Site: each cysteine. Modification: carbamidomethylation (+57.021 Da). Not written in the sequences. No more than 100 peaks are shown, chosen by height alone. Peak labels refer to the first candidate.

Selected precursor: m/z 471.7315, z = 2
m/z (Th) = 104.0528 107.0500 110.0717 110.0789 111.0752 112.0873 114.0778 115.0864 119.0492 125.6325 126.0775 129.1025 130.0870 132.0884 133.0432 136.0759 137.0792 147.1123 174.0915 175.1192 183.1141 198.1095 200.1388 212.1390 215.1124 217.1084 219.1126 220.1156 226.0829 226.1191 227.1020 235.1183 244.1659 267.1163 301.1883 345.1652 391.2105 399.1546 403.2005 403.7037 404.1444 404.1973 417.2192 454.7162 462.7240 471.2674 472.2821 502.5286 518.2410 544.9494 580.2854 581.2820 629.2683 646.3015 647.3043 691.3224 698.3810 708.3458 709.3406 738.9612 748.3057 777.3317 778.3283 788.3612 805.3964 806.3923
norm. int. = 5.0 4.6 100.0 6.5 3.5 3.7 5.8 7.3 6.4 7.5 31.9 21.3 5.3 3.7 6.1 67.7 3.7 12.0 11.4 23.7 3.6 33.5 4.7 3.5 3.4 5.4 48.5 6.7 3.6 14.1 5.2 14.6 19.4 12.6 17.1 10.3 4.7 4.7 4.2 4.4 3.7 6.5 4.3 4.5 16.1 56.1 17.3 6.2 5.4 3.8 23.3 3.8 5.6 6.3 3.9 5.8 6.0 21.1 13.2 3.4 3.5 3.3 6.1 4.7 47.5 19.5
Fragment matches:
  110.07 imm H
  136.08 imm Y
  805.40 y_6
  175.12 y_1
  580.29 y_4
  708.35 y_5
  462.72 parent-H2O++
  235.12 b_2
  226.12 internal PQ
  345.17 b_3-H2O
  691.32 y_5-NH3
  217.11 b_2-H2O
  788.36 y_6-NH3
  403.70 y_6++ isotope
  417.22 y_3
  403.20 y_6++
  137.08 imm Y isotope
  112.09 imm R-NH3
  111.08 imm H isotope
Proposed sequence: HPQYNQR 98%
Calculated mass: 941.4468 Da
Cleavages seen: 5 of 6
Source protein: Cathepsin G (CTSG, P08311)
Species: Homo sapiens
Order not fixed by the main ion series: N5-Q6

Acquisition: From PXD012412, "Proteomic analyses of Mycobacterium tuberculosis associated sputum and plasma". The study's record names Mycobacterium tuberculosis and Homo sapiens. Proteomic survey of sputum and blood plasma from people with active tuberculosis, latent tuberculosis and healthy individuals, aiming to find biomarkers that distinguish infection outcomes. Sample conditions: extract: FASP tryptic digest. Digested with trypsin. Instrument and fragmentation method: Q Exactive, HCD.